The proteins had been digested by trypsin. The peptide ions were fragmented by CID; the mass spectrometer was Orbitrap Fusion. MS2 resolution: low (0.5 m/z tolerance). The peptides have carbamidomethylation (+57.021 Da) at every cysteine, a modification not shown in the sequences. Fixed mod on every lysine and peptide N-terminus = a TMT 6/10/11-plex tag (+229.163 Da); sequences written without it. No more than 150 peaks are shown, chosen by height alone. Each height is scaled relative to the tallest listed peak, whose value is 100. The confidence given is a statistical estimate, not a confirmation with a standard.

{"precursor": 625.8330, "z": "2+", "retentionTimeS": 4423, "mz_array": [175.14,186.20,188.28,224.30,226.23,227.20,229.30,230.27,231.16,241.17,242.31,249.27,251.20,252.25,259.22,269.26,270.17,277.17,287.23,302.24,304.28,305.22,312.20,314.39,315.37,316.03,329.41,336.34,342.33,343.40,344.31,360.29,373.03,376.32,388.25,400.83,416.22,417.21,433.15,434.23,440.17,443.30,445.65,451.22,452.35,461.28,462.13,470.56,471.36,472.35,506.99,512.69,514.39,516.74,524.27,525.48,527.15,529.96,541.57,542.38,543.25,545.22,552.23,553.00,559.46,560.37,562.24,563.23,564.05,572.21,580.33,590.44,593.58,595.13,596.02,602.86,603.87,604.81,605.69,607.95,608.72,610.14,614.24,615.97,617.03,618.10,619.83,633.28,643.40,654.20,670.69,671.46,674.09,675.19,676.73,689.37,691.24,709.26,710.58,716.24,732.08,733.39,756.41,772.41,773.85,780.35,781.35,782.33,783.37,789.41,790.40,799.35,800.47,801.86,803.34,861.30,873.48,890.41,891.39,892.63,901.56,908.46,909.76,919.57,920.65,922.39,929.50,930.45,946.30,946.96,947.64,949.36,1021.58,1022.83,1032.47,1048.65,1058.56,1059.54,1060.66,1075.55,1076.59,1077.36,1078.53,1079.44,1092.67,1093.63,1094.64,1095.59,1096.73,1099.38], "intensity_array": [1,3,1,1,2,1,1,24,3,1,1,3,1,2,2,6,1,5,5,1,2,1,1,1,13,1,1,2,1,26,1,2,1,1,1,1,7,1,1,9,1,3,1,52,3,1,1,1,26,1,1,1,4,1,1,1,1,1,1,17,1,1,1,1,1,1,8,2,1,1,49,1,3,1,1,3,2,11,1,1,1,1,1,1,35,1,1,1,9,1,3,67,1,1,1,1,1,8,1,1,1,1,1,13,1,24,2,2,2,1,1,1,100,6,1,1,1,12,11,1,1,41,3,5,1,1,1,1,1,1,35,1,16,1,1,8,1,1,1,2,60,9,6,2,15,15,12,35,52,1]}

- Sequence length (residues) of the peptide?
  8 residues.

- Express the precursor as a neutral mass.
  By the relation M = (m/z − 1.00728) × 2, M is 1249.651 Da.

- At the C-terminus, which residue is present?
  That is arginine (R).

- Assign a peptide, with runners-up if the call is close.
  - LQAEEFER [high, 99%]

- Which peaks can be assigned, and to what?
  287.23 y2-17 | 304.28 y2 | 315.37 a1 | 343.40 b1 | 434.23 y3-17 | 443.30 a2 | 451.22 y3 | 452.35 y3 isotope | 471.36 b2 | 472.35 b2 isotope | 514.39 a3 | 542.38 b3 | 543.25 b3 isotope | 562.24 y4-18 | 563.23 y4-18 isotope | 580.33 y4 | 617.03 p-18^2 | 643.40 a4 | 671.46 b4 | 709.26 y5 | 780.35 y6 | 781.35 y6 isotope | 782.33 b5-18 | 800.47 b5 | 890.41 y7-18 | 908.46 y7 | 919.57 a6 | 947.64 b6 | 1076.59 b7

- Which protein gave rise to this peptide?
  RING-type domain-containing protein (PAPYR_2627, A0ABQ8UUW8), residues 1559 to 1566.